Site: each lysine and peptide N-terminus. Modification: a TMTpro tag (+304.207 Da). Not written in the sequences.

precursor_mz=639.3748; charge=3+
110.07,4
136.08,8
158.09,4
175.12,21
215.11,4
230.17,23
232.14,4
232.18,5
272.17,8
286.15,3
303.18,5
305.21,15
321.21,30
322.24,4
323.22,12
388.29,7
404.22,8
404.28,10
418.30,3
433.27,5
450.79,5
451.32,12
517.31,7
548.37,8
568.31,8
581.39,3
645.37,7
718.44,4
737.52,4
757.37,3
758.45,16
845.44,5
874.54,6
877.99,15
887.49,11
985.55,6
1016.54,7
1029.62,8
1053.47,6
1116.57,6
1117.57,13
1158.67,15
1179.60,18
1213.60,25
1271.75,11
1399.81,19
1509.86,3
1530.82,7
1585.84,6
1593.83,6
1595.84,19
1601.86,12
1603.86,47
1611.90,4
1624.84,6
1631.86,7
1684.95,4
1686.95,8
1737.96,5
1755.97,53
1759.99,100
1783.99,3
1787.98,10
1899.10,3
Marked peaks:
imm. Y: 136.08
y1-17: 158.09
y1: 175.12
y2-17: 215.11
y2: 232.14
y3-17: 286.15
y3: 303.18
tag ion: 305.21
y4: 404.22
b2^2+: 450.79
y5: 517.31
y6: 645.37
b1: 737.52
y7: 758.45
y8: 887.49
y9: 1016.54
b3: 1029.62
b4: 1158.67
y10: 1179.60
b5: 1271.75
b6: 1399.81
Top candidate: KYEELQITAGR, secure
PTMs: only the fixed ones | Formula: C73[13C]14H144N18[15N]4O25 | Calculated monoisotopic mass: 1915.1024 Da | Backbone bonds with an ion: 10 of 10 | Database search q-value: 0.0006 | Specificity: one end was not made by the enzyme | Order not fixed by the main ion series: none

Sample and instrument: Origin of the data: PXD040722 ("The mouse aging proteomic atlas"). Sample source (organism): Mus musculus. Sample details: strain: C57BL/6J; genotype: wild type; mixed in run: ages 6, 15, 24 and 30 months. Digestion enzyme: trypsin. Note that the instrument was Orbitrap Fusion Lumos.